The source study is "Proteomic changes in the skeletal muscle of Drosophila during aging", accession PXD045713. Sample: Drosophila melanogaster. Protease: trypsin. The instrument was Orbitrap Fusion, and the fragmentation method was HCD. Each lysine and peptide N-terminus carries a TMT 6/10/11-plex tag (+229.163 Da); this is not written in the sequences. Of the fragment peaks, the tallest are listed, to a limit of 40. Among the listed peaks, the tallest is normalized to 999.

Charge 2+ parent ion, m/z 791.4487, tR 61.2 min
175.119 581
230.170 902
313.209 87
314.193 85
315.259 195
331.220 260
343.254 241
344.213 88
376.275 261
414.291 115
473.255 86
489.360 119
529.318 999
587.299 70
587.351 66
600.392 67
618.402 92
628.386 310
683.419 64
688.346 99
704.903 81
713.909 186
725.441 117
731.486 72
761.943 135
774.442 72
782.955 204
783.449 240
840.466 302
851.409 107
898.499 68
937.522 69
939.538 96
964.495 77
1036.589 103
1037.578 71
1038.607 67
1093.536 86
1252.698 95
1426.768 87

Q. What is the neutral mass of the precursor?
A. First m/z − 1.00728, then × 2: 1580.883 Da.

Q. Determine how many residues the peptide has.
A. Residue count: 9.

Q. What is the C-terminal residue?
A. Lysine (K)

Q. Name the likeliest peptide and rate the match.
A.
  NENTYLELK, 99%

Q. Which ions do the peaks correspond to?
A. y1 = 376.275, y2 = 489.360, y3 = 618.402, y4 = 731.486, b1 = 344.213, b2 = 473.255, b3 = 587.299, b4 = 688.346, b5 = 851.409, b6 = 964.495, b7 = 1093.536, y3-H2O = 600.392, tag ion = 230.170

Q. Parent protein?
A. Synaptic plasticity regulator PANTS (Dmel\CG15908, Q4QPU3), residues 127 to 135.